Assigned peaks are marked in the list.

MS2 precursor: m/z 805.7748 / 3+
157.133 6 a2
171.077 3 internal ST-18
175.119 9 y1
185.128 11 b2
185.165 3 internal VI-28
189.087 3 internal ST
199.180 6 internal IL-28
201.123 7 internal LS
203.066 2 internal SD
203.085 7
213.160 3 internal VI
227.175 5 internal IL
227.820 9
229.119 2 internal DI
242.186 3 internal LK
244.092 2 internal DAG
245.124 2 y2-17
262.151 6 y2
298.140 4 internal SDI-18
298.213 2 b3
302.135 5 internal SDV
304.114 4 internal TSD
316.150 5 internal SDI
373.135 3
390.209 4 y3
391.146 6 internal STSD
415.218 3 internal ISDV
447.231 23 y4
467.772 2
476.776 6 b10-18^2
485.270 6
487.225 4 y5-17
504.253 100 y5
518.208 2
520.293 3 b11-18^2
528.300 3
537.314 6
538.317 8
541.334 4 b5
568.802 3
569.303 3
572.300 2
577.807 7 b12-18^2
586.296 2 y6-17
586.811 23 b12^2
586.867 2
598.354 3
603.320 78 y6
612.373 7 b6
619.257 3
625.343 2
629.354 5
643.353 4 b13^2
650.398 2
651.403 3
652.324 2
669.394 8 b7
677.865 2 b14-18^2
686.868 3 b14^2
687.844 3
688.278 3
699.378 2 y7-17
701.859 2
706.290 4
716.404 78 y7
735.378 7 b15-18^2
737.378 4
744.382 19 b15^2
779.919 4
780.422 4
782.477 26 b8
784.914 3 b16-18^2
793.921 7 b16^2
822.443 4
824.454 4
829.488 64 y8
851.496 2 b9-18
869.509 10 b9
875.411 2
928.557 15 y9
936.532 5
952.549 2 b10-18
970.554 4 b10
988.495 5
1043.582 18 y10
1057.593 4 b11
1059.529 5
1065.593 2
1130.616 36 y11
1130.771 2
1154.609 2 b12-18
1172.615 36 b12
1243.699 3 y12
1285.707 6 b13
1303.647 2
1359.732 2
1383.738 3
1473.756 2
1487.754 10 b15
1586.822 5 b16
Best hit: IALKDAGLSTSDISDVILVGGQSR (very strong, 99%)
PTMs: none
Chemical formula: C103H179N29O37
Error: +0.4 ppm
Bond coverage: 21 of 23
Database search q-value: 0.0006
Precursor neutral mass: 2414.303 Da
Stretches of unproven order: I1-A2, K4-D5

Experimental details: Cleaved with trypsin. The instrument in this experiment was Orbitrap Exploris 240.